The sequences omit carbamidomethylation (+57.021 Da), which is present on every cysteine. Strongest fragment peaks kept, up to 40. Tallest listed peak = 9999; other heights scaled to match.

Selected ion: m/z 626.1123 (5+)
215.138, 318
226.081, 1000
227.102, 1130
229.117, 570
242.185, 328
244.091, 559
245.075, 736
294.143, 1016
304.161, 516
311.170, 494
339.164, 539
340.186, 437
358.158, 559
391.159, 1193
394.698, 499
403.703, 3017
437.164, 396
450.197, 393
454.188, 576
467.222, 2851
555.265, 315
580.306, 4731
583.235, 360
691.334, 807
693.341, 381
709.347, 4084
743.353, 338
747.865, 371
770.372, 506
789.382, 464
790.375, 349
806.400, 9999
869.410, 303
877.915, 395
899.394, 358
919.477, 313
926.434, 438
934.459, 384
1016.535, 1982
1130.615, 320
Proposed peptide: ENLDELKQELEM(ox)DEHKIPLPELYER
Certainty: 0.90
Other candidates: none
Molecular formula: C136H216N34O48S
Observed mass: 3125.525 Da
Assigned peaks:
* 226.081 = b2-H2O
* 227.102 = internal PE
* 229.117 = internal LD
* 242.185 = internal LK
* 244.091 = b2
* 245.075 = internal DE
* 304.161 = y2
* 339.164 = b3-H2O
* 340.186 = internal LPE
* 358.158 = internal LDE
* 394.698 = y6-H2O²⁺
* 403.703 = y6²⁺
* 450.197 = y3-NH3
* 454.188 = b4-H2O
* 467.222 = y3
* 580.306 = y4
* 583.235 = b5-H2O
* 691.334 = y5-H2O
* 709.347 = y5
* 806.400 = y6
* 919.477 = y7
* 1016.535 = y8

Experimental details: This sample is of Mytilus edulis origin. The proteins were cleaved with trypsin. Instrument for these spectra: Q Exactive.